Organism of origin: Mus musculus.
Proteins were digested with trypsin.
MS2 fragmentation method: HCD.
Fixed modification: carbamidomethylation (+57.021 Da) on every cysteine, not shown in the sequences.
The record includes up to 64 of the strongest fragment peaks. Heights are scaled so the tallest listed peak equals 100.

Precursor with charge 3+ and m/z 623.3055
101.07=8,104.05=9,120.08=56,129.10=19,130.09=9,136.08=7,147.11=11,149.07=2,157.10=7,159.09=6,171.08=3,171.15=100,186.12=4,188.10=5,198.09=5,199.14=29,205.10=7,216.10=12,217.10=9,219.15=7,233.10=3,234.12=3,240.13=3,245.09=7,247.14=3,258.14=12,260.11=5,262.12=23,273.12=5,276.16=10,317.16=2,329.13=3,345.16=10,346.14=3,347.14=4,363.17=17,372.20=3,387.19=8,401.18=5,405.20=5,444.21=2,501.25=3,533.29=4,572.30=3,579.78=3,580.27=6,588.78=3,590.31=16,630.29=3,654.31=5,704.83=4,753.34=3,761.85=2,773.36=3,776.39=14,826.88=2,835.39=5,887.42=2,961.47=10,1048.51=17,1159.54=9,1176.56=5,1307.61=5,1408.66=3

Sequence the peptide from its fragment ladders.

The precursor's neutral mass is 1866.895 Da, given m/z 623.3055 and charge 3+.

y series | from C-terminus | start H2O + H+ (19.018):
y1 147.11: +128.09 = K
y2 276.16: +129.05 = E
y3 405.20: +129.04 = E
y4 533.29: +128.09 = K
y5 590.31: +57.02 = G
y6 776.39: +186.08 = W
y8 961.47: +185.08 = possibly A + N, or G + Q
y9 1048.51: +87.04 = S
y10 1176.56: +128.05 = Q
y11 1307.61: +131.05 = M
y12 1408.66: +101.05 = T
End of the y ladder to MH+: 459.24 = an unresolved gap

Combined: <459.24>TMQS<185.08>WGKEEK. These steps give only the mass of each gap.

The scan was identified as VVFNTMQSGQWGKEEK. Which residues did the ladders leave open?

459.24 = VVFN (calculated 459.248)
185.08 = GQ (calculated 185.080)
Whole peptide: calculated 1866.893 Da, measured 1866.895.

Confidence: almost certain, 99%
Peak annotations: {"y1": 147.11, "y2": 276.16, "y3": 405.20, "y4": 533.29, "y5": 590.31, "y6": 776.39, "y8": 961.47, "y9": 1048.51, "y10": 1176.56, "y10(2+)": 588.78, "y11": 1307.61, "y11(2+)": 654.31, "y12": 1408.66, "y12(2+)": 704.83, "y13(2+)": 761.85, "y14(2+)": 835.39, "b2": 199.14, "y1-H2O": 129.10, "y1-NH3": 130.09, "y2-H2O": 258.14, "y3-H2O": 387.19, "y5-H2O": 572.30, "y7-NH3": 887.42, "y10-NH3": 1159.54, "y10-H2O(2+)": 579.78, "y10-NH3(2+)": 580.27, "y13-NH3(2+)": 753.34, "y14-NH3(2+)": 826.88, "a2": 171.15, "internal-GK": 186.12, "internal-NT-CO": 188.10, "internal-NT-H2O": 198.09, "internal-TM-CO": 205.10, "internal-NT": 216.10, "internal-VF-CO": 219.15, "internal-TM": 233.10, "internal-FN-CO": 234.12, "internal-VF": 247.14, "internal-MQ": 260.11, "internal-FN": 262.12, "internal-QSG": 273.12, "internal-NTM-H2O": 329.13, "internal-FNT-H2O": 345.16, "internal-NTM": 347.14, "internal-FNT": 363.17, "internal-WGK": 372.20, "internal-QSGQ": 401.18, "internal-GKEE": 444.21, "internal-WGKE": 501.25, "immonium Q": 101.07, "immonium M": 104.05, "immonium F": 120.08, "immonium W": 159.09}